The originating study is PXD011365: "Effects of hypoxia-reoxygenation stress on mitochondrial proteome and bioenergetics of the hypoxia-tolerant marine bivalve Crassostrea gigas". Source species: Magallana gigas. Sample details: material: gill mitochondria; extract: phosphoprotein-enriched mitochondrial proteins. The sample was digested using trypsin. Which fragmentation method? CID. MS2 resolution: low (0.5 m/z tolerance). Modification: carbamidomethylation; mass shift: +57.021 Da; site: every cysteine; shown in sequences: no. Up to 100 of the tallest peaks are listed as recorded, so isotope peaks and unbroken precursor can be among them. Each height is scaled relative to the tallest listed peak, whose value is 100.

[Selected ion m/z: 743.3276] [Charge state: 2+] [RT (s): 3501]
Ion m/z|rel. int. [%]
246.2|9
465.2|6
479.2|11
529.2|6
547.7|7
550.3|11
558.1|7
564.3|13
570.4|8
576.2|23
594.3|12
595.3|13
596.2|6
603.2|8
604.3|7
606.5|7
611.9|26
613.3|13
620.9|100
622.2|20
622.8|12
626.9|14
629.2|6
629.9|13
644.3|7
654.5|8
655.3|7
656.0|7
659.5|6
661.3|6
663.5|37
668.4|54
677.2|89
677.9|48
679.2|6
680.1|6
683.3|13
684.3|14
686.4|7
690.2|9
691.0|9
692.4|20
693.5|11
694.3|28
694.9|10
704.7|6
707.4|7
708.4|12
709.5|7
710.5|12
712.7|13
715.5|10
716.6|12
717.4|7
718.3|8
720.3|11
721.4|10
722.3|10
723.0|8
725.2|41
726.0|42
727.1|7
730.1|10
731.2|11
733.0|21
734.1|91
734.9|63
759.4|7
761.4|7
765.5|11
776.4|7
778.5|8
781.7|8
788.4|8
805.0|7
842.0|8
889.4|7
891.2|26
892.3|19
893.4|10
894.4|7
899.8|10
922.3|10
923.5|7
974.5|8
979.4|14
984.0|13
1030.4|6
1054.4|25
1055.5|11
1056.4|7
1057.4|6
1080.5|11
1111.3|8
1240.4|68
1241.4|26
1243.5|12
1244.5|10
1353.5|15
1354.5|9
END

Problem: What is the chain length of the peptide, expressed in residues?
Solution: 13 amino acid residues.

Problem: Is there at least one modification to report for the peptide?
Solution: No modifications to list.

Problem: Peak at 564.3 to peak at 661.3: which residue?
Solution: Peak-to-peak difference 97.0; matches proline (P), residue mass 97.1.

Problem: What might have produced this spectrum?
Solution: {"TPVHEPDDYGELN": "99%"}

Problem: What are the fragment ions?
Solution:
m/z 246.2: y2
m/z 564.3: b5
m/z 595.3: y5
m/z 596.2: y5 isotope
m/z 620.9: b11(2+)
m/z 661.3: b6
m/z 677.2: b12(2+)
m/z 734.1: parent-H2O(2+)
m/z 776.4: b7
m/z 891.2: b8
m/z 892.3: b8 isotope
m/z 922.3: y8
m/z 923.5: y8 isotope
m/z 1054.4: b9
m/z 1055.5: b9 isotope
m/z 1111.3: b10
m/z 1240.4: b11
m/z 1241.4: b11 isotope
m/z 1353.5: b12
m/z 1354.5: b12 isotope

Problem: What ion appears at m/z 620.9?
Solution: m/z 620.9: b11(2+), the first 11 residues (TPVHEPDDYGE), charge 2+.

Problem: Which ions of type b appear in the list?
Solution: b5, b6, b7, b8, b9, b10, b11 and b12.

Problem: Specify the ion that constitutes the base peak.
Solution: m/z 620.9: b11(2+), the first 11 residues (TPVHEPDDYGE), charge 2+.